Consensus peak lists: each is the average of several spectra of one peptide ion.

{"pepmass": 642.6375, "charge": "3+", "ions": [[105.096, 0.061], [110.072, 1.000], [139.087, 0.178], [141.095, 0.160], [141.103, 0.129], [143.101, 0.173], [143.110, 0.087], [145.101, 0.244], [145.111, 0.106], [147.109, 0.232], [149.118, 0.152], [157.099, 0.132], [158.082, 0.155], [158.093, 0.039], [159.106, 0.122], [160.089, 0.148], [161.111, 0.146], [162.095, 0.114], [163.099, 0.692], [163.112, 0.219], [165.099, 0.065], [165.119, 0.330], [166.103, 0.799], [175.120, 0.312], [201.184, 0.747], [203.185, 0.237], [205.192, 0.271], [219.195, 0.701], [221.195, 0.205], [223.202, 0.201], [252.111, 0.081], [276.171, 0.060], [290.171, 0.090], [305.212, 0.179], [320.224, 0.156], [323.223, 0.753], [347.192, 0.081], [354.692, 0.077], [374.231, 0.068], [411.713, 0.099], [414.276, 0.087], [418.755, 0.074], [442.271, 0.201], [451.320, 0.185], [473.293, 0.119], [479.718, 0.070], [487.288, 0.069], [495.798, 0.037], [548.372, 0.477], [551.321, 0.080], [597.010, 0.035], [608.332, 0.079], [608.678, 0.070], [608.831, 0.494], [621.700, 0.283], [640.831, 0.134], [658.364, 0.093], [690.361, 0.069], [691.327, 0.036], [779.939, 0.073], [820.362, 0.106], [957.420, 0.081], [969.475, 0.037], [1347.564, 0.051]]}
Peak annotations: 175.120: y1 +R; 691.327: y5; 820.362: y6 +E; 957.420: y7 +H; 1347.564: y10 +NEF; 442.271: b1 +(itraq8)-H; 290.171: b2^2 +H; 347.192: b3^2 +N; 411.713: b4^2 +E; 969.475: b5 +F; 158.093: y1-NH3; 414.276: a1; 110.072: imm H; 305.212: whole tag
Suggested sequence: (itraq8)-HHNEFHEQC(cam)VER, probability 99%
Elemental formula: C74[13C]7H120N27[15N]O25S; Monoisotopic mass: 1924.8905 Da; Bonds covered: 8 of 11; Taxon: Escherichia coli

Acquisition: Sample organism: Escherichia coli. These are HCD spectra.